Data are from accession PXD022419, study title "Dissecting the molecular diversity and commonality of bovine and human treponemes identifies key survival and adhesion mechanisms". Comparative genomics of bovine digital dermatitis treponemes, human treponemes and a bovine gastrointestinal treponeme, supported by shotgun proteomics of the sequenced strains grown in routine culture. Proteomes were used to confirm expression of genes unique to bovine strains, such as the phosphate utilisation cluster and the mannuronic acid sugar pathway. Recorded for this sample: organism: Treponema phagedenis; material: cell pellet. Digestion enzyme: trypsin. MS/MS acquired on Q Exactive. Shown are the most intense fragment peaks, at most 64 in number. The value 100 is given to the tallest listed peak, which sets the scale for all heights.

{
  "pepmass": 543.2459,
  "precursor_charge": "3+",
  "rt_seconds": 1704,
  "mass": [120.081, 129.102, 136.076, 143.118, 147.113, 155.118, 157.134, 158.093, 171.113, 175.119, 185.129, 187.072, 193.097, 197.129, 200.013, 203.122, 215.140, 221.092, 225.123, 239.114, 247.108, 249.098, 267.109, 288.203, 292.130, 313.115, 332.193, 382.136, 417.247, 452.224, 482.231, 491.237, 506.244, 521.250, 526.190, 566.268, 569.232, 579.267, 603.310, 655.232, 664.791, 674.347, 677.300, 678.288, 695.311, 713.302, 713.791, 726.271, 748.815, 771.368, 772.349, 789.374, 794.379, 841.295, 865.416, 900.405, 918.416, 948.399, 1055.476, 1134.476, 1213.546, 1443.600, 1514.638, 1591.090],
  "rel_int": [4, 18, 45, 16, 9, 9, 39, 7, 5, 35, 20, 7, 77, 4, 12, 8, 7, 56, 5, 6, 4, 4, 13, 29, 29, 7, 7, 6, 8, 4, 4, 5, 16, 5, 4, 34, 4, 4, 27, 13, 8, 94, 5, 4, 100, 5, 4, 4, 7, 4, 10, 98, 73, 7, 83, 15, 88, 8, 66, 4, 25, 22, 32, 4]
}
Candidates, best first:
  LADDGTHEN(deam)AGEELR (very strong, 99%)
Modifications: deamidation on N9; Mass error: +2.3 ppm; Matched intensity: 49%; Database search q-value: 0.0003; Observed mass: 1626.716 Da
Peak assignments:
175.119 → y1
288.203 → y2
417.247 → y3
603.310 → y5
674.347 → y6
789.374 → y7
918.416 → y8
1055.476 → y9
1213.546 → y11
664.791 → y12²⁺
1443.600 → y13
1514.638 → y14
185.129 → b2
158.093 → y1-NH3
771.368 → y7-H2O
772.349 → y7-NH3
900.405 → y8-H2O
713.302 → y13-H2O²⁺
713.791 → y13-NH3²⁺
748.815 → y14-H2O²⁺
157.134 → a2
187.072 → int(AD)
239.114 → int(TH)
249.098 → int(HE-H2O)
267.109 → int(HE)
382.136 → int(HEN(deam))